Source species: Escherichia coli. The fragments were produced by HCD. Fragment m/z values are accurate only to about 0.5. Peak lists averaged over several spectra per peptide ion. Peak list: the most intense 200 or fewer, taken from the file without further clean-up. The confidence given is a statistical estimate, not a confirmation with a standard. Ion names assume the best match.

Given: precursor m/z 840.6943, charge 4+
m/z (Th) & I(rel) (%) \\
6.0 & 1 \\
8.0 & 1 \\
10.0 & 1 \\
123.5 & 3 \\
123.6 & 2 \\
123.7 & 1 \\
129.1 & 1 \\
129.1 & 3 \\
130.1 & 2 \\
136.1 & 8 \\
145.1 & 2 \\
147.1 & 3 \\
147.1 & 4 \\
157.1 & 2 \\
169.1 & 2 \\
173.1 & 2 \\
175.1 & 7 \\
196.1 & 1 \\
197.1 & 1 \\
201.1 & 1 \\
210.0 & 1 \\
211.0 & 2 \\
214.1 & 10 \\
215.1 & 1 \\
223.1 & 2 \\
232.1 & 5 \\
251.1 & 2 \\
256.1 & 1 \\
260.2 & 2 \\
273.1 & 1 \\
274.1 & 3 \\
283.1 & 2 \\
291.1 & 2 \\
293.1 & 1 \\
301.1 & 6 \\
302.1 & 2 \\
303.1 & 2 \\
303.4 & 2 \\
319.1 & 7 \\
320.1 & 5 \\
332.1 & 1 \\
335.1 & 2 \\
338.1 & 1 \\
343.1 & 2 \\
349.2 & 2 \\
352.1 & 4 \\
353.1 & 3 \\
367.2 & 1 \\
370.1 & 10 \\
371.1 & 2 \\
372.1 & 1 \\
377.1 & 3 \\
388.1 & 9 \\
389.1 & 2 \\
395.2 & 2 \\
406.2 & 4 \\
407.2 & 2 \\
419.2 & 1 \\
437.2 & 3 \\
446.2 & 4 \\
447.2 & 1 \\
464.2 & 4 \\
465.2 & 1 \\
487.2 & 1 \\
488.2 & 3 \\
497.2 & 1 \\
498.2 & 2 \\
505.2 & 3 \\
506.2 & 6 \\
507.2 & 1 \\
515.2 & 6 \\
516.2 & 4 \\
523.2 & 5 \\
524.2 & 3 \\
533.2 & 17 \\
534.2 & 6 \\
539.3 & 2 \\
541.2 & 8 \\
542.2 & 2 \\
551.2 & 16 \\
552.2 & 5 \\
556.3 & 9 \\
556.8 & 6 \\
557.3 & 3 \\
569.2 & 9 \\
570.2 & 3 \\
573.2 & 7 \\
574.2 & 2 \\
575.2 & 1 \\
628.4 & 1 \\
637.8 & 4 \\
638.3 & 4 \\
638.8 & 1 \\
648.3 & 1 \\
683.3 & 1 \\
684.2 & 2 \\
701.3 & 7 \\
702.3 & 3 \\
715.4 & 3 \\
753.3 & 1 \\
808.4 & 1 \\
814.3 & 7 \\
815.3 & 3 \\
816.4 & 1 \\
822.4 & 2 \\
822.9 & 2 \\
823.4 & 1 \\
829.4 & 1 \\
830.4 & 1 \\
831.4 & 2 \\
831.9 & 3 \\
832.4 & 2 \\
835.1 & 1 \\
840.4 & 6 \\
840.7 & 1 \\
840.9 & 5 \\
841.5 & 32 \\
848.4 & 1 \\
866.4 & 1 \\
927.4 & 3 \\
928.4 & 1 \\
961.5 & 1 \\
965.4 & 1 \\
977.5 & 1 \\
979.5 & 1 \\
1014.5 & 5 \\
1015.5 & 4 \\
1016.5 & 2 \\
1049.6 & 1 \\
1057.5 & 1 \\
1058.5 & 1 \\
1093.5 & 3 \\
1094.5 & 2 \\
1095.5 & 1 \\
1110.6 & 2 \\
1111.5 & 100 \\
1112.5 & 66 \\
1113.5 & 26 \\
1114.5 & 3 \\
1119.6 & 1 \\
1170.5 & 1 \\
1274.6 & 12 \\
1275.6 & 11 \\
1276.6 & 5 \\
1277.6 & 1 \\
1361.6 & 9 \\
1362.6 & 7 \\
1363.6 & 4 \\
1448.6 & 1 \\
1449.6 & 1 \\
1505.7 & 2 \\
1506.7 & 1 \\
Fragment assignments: immonium Y (136.1), y8+ (814.3), y1+ (147.1), y8+ isotope (815.3), y7+ (715.4), y1-H2O+ (129.1)
Likeliest peptide: TVNFHTEEVMLDKITGKTPVAAYVSPVVEGK (0.60)